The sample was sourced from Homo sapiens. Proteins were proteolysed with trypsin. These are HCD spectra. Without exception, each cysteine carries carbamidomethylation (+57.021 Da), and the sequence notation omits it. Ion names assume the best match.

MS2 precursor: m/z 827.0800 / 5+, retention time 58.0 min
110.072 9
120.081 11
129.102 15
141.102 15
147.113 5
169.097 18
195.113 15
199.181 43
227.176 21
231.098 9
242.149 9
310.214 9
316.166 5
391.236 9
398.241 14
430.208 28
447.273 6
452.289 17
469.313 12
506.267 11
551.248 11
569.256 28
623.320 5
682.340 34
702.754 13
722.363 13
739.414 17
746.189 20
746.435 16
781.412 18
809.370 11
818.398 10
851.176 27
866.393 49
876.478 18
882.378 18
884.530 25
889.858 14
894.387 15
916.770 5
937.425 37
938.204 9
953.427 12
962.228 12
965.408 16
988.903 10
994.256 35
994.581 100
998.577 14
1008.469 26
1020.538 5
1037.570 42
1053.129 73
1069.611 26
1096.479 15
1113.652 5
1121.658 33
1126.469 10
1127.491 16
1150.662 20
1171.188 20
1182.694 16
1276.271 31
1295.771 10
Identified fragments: 884.530: y7; 998.577: y8 +N; 1069.611: y9 +A; 1182.694: y10 +L; 1295.771: y11 +L; 1053.129: y19++; 1121.658: y20++ +H; 1171.188: y21++ +V; 1276.271: y23++ +PI; 851.176: y23+++; 938.204: y25+++ +FN; 994.256: y27+++ +PA; 469.313: b4; 1037.570: b10; 1150.662: b11 +L; 452.289: b4-NH3; 1020.538: b10-NH3; 781.412: b15-H2O++; 310.214: PIV internal; 316.166: PAF internal; 430.208: PAFN internal; 447.273: PIVH internal; 569.256: PPSGTE internal; 110.072: Imm-H; 120.081: Imm-F
Best hit: VKLQPPSGTELPAFNPIVHPSAITQVLLLANPQKEKVR as its M+1 isotope
Probability: 85%
PTMs: none
Chemical formula: C189H313N51O52
Theoretical neutral mass: 4129.3416 Da
Protein match: ADP-ribosylation factor-binding protein GGA1 (GGA1, Q9UJY5)
Protein positions: 570-607
Protein's organism: Homo sapiens
Order not shown by the fragments: V1-Q4, P5-E10, P12-A13, F14-N15, P16-I17, P20-L27, P32-R38